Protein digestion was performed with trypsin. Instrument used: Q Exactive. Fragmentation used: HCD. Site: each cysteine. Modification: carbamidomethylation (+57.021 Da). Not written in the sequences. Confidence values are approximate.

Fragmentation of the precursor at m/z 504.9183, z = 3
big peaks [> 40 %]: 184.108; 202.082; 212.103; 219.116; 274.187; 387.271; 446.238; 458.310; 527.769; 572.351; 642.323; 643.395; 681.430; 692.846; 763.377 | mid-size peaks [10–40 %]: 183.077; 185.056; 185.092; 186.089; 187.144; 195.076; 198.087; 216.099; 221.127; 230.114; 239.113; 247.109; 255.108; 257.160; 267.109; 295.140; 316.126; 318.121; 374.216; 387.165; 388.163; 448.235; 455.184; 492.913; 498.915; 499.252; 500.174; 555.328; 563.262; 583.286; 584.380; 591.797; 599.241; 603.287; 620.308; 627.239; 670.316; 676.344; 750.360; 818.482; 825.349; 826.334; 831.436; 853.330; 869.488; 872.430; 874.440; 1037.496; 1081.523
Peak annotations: 274.187 (y2 +VR); 387.271 (y3 +L); 458.310 (y4 +A); 572.351 (y5 +N); 643.395 (y6 +A); 446.238 (y8^2 +PE(+21.98)); 527.769 (y9^2 +Y); 591.797 (y10^2 +Q); 642.323 (y11^2 +T); 692.846 (y12^2 +T); 230.114 (b2 +QT); 257.160 (y2-17); 555.328 (y5-17); 874.440 (y8-17); 1037.496 (y9-17); 583.286 (y10-17^2); 212.103 (b2-18); 853.330 (b7-17); 498.915 (parent-18^3); 186.089 (int AN); 499.252 (parent-18^3 iso1)
Rank 1: QTTQYPEANALVR with a sodium ion in place of a proton (+21.982 Da) (unlocalised)
Conf.: 0.90